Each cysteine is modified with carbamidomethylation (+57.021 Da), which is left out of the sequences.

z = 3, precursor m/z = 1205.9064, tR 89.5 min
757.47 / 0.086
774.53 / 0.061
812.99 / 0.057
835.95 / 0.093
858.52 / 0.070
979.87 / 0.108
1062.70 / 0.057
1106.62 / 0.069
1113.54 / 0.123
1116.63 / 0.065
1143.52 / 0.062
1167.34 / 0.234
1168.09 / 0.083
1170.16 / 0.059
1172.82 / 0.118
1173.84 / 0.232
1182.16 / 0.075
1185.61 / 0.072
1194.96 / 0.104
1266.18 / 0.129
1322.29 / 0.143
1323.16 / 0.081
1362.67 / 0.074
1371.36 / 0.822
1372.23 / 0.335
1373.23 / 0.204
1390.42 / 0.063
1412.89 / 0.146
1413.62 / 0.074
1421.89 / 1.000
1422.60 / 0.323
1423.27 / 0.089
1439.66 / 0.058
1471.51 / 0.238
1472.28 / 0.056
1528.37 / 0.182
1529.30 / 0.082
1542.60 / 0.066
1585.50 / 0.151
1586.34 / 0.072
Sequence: VAEFNNVTPLSEEEVTSVKDM(ox)S(ph)PSAETEAPLAK
Estimated confidence: favoured
Precursor neutral mass: 3614.697 Da
Explained peaks: 1421.89 = y26²⁺, 1371.36 = y25²⁺, 1422.60 = y27-H3PO4²⁺, 1471.51 = y27²⁺, 1528.37 = y28²⁺, 1585.50 = y29²⁺, 1322.29 = y25-H3PO4²⁺, 1266.18 = y23²⁺, 1113.54 = y11, 1172.82 = b11 or y32³⁺, 979.87 = y18²⁺ or y19-H3PO4²⁺, 835.95 = y15²⁺, 757.47 = b7-NH3, 1413.62 = b13-NH3, 858.52 = y8, 1542.60 = y14, 774.53 = b7

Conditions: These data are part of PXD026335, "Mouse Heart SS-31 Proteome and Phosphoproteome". Source organism: Mus musculus. Sample conditions: material: heart; extract: phosphopeptide enrichment (Fe-IMAC); method: LTQ Orbitrap Velos, CID ion trap MS/MS. The digesting enzyme was trypsin. Fragmentation used: CID. Expect fragment mass errors of up to 0.5 m/z.